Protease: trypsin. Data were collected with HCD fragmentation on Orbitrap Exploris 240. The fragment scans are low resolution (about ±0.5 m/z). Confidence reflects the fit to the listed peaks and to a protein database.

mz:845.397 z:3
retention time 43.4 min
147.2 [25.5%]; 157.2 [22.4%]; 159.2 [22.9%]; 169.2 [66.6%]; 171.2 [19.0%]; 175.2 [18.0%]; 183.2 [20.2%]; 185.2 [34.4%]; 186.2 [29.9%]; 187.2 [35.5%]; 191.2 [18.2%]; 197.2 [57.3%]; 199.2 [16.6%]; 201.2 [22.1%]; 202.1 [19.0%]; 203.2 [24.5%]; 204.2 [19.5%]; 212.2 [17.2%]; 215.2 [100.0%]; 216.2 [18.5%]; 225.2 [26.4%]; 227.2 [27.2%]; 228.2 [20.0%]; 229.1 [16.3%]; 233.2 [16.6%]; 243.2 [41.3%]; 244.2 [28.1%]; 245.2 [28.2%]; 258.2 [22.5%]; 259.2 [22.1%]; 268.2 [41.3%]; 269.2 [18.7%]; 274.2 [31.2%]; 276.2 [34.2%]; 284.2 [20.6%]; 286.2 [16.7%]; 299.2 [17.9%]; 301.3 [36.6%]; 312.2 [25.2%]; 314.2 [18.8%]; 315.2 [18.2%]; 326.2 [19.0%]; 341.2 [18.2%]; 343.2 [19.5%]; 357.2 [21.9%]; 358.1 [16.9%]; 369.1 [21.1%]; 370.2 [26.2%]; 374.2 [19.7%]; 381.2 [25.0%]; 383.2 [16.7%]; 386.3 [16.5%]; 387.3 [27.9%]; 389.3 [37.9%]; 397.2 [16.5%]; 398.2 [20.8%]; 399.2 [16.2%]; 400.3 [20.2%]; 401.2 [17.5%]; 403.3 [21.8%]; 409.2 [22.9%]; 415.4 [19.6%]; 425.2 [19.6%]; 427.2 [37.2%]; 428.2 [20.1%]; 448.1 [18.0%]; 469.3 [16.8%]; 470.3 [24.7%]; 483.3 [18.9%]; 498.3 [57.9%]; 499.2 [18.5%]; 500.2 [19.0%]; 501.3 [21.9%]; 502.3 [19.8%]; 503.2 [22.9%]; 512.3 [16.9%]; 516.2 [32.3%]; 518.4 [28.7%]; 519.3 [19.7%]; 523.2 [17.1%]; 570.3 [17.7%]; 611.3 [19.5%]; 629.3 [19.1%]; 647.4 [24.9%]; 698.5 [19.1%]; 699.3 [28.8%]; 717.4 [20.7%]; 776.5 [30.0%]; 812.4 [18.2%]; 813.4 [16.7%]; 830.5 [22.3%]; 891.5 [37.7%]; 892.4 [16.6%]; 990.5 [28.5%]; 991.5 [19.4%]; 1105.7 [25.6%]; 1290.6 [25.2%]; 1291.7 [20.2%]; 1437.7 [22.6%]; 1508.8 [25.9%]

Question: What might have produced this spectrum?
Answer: EISDAISNPVAFGQDVDEEELEK
ID confidence: very strong

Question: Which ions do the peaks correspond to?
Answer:
y1: 147.2
y2: 276.2
y3: 389.3
y4: 518.4
y5: 647.4
y6: 776.5
y7: 891.5
y8: 990.5
y9: 1105.7
y11: 1290.6
y12: 1437.7
y13: 1508.8
b2: 243.2
b5: 516.2
b8: 830.5
y2-H2O: 258.2
y4-NH3: 501.3
b2-H2O: 225.2
b3-H2O: 312.2
b4-H2O: 427.2
b5-H2O: 498.3
b8-H2O: 812.4
a2: 215.2
b6 or y5-H2O: 629.3
b5-H2O isotope: 499.2
y7 isotope: 892.4
y8 isotope: 991.5
y11 isotope: 1291.7